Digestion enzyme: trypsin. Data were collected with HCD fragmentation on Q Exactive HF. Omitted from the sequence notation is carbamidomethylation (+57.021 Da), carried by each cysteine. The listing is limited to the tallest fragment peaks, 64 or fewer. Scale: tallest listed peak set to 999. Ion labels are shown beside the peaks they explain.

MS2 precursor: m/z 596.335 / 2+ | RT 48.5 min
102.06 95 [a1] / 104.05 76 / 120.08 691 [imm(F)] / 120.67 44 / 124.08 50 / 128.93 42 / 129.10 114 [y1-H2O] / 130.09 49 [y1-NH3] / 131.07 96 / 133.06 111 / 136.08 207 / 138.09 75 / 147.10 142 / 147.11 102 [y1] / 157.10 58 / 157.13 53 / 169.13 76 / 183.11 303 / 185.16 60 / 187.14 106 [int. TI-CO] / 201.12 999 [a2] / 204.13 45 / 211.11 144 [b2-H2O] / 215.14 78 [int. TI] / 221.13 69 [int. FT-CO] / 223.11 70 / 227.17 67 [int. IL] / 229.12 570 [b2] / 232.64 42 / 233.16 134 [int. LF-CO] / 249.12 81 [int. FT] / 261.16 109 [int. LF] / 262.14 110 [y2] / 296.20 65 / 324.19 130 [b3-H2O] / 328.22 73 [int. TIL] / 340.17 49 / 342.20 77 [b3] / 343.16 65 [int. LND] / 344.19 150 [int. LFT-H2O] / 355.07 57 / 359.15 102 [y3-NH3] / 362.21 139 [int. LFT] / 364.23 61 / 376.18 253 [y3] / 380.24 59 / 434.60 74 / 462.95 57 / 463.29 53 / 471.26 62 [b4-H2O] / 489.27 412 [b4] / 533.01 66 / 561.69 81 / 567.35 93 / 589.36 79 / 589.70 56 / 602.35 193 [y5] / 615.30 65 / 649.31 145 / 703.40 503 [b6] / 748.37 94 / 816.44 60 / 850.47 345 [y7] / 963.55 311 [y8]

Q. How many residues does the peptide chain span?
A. 10 amino acid residues.

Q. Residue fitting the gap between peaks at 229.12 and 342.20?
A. Subtraction gives 113.08, which matches the residue mass of leucine or isoleucine (L/I) (113.08).

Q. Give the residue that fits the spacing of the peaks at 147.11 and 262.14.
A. Gap 115.03: aspartate (D), residue mass 115.03.

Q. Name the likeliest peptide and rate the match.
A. EVLFTILNDK (confident)